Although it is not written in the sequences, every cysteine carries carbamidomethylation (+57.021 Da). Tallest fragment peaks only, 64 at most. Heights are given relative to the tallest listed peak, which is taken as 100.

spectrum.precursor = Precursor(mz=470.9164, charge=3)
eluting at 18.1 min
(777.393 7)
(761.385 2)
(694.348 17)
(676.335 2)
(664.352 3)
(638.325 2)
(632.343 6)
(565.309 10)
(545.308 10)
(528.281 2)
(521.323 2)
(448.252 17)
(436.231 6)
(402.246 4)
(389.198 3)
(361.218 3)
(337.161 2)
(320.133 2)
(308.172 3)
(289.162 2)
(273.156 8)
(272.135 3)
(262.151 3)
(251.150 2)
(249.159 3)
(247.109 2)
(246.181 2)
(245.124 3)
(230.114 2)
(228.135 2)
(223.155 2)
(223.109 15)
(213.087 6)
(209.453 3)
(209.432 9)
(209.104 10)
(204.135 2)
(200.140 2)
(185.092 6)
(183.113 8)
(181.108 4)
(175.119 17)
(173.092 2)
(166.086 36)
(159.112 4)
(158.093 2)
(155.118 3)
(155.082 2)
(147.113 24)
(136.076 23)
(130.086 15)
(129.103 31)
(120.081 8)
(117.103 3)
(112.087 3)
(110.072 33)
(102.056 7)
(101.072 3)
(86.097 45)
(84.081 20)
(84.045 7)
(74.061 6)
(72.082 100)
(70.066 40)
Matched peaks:
70.066	imm. P
72.082	imm. V
74.061	imm. T
84.045	imm. E-H2O
86.097	imm. L/I
101.072	imm. Q
102.056	imm. E
110.072	imm. H
112.087	imm. R-NH3
158.093	y1-NH3
175.119	y1
181.108	internal AH-CO
185.092	internal SP
200.140	a2
209.104	internal AH
223.155	internal HI-CO
228.135	b2
245.124	y2-NH3
251.150	internal HI
262.151	y2
273.156	y5++
337.161	internal QAH
361.218	y3
436.231	b4
448.252	y4
528.281	y5-NH3
545.308	y5
632.343	y6
761.385	y7
Interpretation: VQAHITESPSVSR
Certainty: confident
PTMs: none | Theoretical neutral mass: 1409.7263 Da | Backbone bonds with an ion: 9 of 12 | Taxon: Felis catus | Measured neutral mass: 1409.727 Da

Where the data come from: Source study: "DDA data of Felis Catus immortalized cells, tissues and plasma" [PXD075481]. Taxonomy: Felis catus. The digest was prepared with trypsin. Note that the data were acquired on Q Exactive HF with HCD fragmentation.